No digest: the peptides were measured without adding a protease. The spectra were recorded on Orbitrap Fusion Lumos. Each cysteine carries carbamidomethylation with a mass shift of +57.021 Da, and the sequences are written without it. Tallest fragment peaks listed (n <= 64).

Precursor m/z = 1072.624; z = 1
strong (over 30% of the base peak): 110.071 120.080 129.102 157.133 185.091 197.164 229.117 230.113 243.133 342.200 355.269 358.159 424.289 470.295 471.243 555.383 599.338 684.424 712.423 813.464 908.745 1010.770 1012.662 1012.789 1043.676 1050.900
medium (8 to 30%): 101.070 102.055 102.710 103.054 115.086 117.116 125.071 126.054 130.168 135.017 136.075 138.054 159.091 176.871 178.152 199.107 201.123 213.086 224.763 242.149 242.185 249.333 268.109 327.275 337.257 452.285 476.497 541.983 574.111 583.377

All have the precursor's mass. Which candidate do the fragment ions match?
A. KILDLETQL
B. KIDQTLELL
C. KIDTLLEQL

The peptide is KILDLETQL (A). Series b and y, matched ions: 6 for A, 1 for B and 3 for C.

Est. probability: 98%
Peaks accounted for:
| m/z | ion |
|---|---|
| 242.185 | b2 |
| 355.269 | b3 |
| 470.295 | b4 |
| 583.377 | b5 |
| 712.423 | b6 |
| 813.464 | b7 |
| 242.149 | y2-18 |
| 452.285 | b4-18 |
| 327.275 | a3 |
| 555.383 | a5 |
| 684.424 | a6 |
| 101.070 | Q immonium |
| 102.055 | E immonium |